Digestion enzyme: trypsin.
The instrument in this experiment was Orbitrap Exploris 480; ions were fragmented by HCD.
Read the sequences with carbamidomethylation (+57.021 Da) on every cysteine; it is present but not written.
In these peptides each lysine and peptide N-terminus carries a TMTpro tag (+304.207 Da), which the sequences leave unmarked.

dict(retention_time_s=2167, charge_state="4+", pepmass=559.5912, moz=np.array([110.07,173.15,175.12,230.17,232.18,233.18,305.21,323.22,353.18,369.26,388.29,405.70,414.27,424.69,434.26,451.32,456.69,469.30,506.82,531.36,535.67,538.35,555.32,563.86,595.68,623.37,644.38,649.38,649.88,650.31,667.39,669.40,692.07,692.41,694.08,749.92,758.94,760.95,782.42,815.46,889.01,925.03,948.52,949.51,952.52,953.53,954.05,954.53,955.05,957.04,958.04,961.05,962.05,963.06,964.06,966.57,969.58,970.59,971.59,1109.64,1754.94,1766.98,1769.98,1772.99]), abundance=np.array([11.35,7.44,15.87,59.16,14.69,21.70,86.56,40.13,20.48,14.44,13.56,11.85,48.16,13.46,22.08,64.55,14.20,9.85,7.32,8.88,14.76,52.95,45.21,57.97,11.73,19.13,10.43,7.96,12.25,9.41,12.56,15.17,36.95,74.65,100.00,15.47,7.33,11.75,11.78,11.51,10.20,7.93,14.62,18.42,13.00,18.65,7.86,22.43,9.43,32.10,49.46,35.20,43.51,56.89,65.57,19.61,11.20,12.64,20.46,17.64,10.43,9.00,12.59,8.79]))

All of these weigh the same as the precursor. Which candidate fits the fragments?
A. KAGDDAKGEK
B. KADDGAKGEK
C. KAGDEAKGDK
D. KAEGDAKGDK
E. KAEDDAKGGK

Option D.

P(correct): 0.98
Peak identities:
y1 +K 451.32
y3 +GD 623.37
y5++ +AK 563.86
y7++ +GD 649.88
y9++ +AE 749.92
b1++ +K 369.26
b3++ +AE 469.30
b5 +GD 1109.64
b5++ 555.32
b9+++ 595.68
tag ion 305.21